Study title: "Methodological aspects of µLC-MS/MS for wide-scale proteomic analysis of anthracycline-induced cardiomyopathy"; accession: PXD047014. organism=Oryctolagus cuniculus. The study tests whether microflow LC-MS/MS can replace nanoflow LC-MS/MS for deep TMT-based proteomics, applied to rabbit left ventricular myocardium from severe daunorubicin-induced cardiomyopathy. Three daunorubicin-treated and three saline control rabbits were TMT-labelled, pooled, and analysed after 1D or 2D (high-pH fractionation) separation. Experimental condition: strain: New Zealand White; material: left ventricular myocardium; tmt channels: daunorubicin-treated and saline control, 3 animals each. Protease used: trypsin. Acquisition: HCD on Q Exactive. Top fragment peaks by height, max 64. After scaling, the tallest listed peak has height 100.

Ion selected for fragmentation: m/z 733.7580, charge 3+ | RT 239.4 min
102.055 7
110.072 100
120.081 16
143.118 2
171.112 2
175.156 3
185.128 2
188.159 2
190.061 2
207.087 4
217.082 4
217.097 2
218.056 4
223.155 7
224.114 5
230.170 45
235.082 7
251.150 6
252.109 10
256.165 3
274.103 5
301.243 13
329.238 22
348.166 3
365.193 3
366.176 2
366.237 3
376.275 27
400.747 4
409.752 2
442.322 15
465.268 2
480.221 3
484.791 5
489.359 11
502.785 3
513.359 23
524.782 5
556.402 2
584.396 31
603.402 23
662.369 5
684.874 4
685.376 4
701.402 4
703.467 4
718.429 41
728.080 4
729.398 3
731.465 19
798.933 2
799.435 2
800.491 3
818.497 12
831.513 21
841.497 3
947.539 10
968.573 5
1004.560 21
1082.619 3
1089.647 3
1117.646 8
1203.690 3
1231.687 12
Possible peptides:
  (tmt)-VLAAFSEGLNHLDNLK(tmt)	secure, 99%
Calculated mass: 2198.2465 Da
Precursor error: +2.6 ppm
Matched intensity: 91%
Cleavages seen: 15 of 15
Observed mass: 2198.252 Da
Stretches of unproven order: none
Fragment ions:
376.275  y1
489.359  y2
603.402  y3
718.429  y4
831.513  y5
968.573  y6
484.791  y6++
1082.619  y7
329.238  b1
442.322  b2
513.359  b3
584.396  b4
731.465  b5
818.497  b6
947.539  b7
1004.560  b8
1117.646  b9
1231.687  b10
684.874  b11++
798.933  b13++
701.402  y4-NH3
799.435  y12-H2O++
800.491  b6-H2O
301.243  a1
556.402  a4
703.467  a5
1089.647  a9
1203.690  a10
728.080  parent-NH3+++
143.118  internal-GL-CO
171.112  internal-GL
185.128  internal-LA
217.082  internal-SE
223.155  internal-HL-CO
224.114  internal-NH-CO
251.150  internal-HL
252.109  internal-NH
256.165  internal-LAA
274.103  internal-SEG
365.193  internal-LNH
366.176  internal-HLD
480.221  internal-NHLD
102.055  immonium E
110.072  immonium H
120.081  immonium F
230.170  whole tag
685.376  b11++ isotope